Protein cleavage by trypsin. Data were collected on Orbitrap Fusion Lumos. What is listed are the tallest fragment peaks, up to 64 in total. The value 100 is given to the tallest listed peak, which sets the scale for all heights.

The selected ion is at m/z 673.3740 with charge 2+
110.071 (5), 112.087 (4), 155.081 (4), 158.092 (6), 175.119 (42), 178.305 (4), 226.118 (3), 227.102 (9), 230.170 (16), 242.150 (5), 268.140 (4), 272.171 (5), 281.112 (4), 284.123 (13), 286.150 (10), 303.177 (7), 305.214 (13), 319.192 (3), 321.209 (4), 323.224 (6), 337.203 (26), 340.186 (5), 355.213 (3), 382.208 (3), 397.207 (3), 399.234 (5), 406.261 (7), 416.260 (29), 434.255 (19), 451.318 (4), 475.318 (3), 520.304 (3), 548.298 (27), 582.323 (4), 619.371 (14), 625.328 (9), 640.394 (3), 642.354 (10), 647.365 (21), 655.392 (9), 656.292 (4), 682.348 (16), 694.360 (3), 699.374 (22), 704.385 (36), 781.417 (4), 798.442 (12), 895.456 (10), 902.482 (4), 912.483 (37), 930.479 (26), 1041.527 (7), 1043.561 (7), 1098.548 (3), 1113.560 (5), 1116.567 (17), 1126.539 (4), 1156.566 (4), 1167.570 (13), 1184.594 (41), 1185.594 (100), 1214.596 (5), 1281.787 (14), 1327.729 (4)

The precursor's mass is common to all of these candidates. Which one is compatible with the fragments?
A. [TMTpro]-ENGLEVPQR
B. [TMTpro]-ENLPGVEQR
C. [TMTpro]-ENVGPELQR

Candidate C, [TMTpro]-ENVGPELQR. b and y ion matches: 7 for A, 7 for B and 13 for C.

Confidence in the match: 0.99
Peak labels: 112.087 imm. R-NH3 | 155.081 internal-GP | 158.092 y1-NH3 | 175.119 y1 | 227.102 internal-PE | 242.150 internal-LQ | 284.123 internal-GPE | 286.150 y2-NH3 | 303.177 y2 | 305.214 cleaved tag | 340.186 internal-PEL | 397.207 internal-GPEL | 399.234 y3-NH3 | 406.261 a1 | 416.260 y3 | 434.255 b1 | 520.304 a2 | 548.298 b2 | 619.371 a3 | 625.328 y5-NH3 | 642.354 y5 | 647.365 b3 | 682.348 y6-NH3 | 699.374 y6 | 704.385 b4 | 781.417 y7-NH3 | 798.442 y7 | 895.456 y8-NH3 | 902.482 a6 | 912.483 y8 | 930.479 b6 | 1043.561 b7